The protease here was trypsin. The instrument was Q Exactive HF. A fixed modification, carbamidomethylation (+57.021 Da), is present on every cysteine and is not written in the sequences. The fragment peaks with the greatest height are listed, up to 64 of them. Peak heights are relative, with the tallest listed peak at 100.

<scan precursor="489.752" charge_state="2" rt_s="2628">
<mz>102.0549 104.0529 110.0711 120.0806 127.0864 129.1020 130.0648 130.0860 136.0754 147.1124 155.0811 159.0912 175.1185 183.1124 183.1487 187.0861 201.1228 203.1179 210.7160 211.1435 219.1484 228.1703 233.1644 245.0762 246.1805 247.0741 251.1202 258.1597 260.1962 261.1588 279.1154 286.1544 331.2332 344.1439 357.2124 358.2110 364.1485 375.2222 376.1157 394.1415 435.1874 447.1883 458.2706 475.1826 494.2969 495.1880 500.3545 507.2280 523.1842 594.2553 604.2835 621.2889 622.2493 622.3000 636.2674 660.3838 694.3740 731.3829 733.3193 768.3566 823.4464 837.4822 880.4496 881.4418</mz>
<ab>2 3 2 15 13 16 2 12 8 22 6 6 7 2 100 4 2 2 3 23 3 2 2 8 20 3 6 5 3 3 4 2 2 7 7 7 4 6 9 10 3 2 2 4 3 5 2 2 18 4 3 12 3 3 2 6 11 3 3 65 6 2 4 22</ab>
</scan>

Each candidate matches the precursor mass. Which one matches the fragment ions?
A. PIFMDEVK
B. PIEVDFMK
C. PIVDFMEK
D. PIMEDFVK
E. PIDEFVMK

Candidate A. Totals of matched b and y ions: 10 for A, 4 for B, 4 for C, 6 for D and 4 for E.

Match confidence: very strong
Matched peaks: 147.11 is y1, 246.18 is y2, 375.22 is y3, 621.29 is y5, 768.36 is y6, 881.44 is y7, 211.14 is b2, 358.21 is b3, 604.28 is b5, 733.32 is b6, 129.10 is y1-H2O, 130.09 is y1-NH3, 228.17 is y2-H2O, 357.21 is y3-H2O, 183.15 is a2, 233.16 is int. IF-CO, 245.08 is int. DE, 247.07 is int. MD, 251.12 is int. FM-CO, 261.16 is int. IF, 279.12 is int. FM, 344.14 is int. DEV, 376.12 is int. MDE, 394.14 is int. FMD, 475.18 is int. MDEV, 507.23 is int. IFMD, 523.18 is int. FMDE, 102.05 is E immonium, 104.05 is M immonium, 120.08 is F immonium